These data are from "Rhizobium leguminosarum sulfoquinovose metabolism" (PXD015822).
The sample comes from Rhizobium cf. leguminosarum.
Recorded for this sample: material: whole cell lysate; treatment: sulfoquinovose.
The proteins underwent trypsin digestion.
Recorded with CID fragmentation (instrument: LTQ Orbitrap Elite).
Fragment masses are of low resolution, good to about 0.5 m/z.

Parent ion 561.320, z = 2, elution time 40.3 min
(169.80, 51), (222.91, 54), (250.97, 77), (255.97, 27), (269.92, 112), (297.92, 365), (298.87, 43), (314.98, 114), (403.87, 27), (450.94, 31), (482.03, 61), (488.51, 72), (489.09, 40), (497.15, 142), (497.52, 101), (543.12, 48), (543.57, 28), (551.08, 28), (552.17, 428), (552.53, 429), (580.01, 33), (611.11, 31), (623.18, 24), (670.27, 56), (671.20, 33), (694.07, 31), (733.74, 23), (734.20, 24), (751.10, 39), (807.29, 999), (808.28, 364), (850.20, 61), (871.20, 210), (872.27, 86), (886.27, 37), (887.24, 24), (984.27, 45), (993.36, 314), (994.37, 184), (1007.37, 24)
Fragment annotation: {"y5+": 611.11, "y7+": 807.29, "y8+": 993.36, "y8++": 497.15, "b2+": 314.98, "b2-NH3+": 297.92, "parent-H2O++": 552.53, "y7+ isotope": 808.28, "y8+ isotope": 994.37}
Putative peptide: KWPVYLSTK - moderate
Neutral mass: 1120.625 Da